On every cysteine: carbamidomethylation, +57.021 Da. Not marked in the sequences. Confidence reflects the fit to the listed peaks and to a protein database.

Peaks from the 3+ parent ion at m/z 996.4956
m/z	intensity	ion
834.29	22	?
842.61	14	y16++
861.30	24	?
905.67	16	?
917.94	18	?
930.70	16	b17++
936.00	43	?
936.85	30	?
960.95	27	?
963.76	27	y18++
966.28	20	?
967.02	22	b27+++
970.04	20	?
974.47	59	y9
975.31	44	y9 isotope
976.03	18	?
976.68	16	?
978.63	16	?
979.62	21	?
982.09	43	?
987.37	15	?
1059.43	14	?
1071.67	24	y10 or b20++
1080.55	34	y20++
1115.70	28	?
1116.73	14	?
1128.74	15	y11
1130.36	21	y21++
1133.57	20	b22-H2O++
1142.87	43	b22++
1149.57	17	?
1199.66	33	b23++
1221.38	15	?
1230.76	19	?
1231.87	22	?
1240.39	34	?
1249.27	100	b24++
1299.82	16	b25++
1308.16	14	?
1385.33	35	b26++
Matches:
- TLEEGQAVSFEIVEGNRGPQAANVTK(carb)EA - very low, 35%
Precursor neutral mass: 2986.465 Da

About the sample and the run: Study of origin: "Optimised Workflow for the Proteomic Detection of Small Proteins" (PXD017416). Sampled organism(s): Bacillus subtilis subsp. subtilis str. 168. Cells sonicated; optional small-protein enrichment on 8.5 nm pore styrene-divinylbenzene resin; TCEP/iodoacetamide; digestion with trypsin, Lys-C or Arg-C (RapiGest in main experiment); C18 tips; nanoLC C18 20 cm; top20 CID on Orbitrap Elite or top10 HCD on Q Exactive. Sample details: strain: 168 trp+; material: cells; extract: Lys-C digest; method: LTQ Orbitrap Elite, CID. Enzyme used for proteolysis: trypsin. Frag. method: CID. Expect fragment mass errors of up to 0.5 m/z.